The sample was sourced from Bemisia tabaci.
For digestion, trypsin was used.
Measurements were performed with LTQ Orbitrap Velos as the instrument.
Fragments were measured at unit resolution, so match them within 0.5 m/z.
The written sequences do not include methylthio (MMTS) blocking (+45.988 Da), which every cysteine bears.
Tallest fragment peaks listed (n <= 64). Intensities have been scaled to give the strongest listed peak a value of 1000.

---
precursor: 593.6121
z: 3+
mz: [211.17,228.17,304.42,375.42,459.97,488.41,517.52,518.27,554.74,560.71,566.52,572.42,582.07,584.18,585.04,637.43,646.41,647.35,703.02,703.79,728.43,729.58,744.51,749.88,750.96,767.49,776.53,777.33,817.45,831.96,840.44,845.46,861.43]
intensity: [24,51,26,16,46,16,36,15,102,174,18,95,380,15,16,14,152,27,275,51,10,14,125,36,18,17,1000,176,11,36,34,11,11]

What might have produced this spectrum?
VQM[Oxidation]IEEDLERSEER (almost certain, 99%)

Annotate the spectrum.
211.17,b2-NH3
228.17,b2
304.42,y2
459.97,y7^2
517.52,y8^2
560.71,y13^3
582.07,y9^2
646.41,y10^2
703.02,y11^2
776.53,y12^2
840.44,y13^2